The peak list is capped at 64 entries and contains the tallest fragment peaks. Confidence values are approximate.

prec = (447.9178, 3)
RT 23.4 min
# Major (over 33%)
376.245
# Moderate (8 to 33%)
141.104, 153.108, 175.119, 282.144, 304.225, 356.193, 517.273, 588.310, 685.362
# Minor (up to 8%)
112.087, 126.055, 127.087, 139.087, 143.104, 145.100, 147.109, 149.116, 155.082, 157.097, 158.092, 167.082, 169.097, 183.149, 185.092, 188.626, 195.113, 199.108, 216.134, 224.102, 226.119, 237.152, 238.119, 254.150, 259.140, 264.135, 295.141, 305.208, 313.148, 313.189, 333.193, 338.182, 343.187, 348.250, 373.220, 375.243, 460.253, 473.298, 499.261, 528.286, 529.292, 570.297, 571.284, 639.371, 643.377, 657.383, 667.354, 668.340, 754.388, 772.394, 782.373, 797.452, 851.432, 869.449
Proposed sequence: (itraq8)-APPSPAGSPTR - 99%
Calculated mass: 1340.7355 Da | Precursor error: -2.9 ppm | Intensity explained: 75% | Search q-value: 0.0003 | Protein's organism: Capra hircus | Precursor neutral mass: 1340.732 Da | Stretches of unproven order: P9-T10
Assigned peaks: R-NH3 immonium (112.087), internal PA-CO (141.104), internal PS-CO (157.097), y1-NH3 (158.092), internal PS-H2O (167.082), internal PA (169.097), y1 (175.119), internal PS (185.092), internal PP (195.113), internal PT (199.108), internal PAG (226.119), y5++ (259.140), internal PPS-H2O (264.135), internal PPS (282.144), internal SPAG (313.148), y7++ (343.187), y3-NH3 (356.193), y3 (373.220), b1 (376.245), y4 (460.253), b2 (473.298), y5-H2O (499.261), y5 (517.273), y6-H2O (570.297), y6-NH3 (571.284), y6 (588.310), b4-H2O (639.371), b4 (657.383), y7-H2O (667.354), y7-NH3 (668.340), y7 (685.362), y8-H2O (754.388), y8 (772.394), y9-H2O (851.432), y9 (869.449)

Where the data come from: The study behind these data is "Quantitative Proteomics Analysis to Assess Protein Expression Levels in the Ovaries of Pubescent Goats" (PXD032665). The origin of the sample is Capra hircus. Sample details: strain: Anhui white goat; material: ovary; itraq mix: prepubertal and pubertal ovaries. Cleavage enzyme: trypsin. Instrument for these spectra: Q Exactive HF.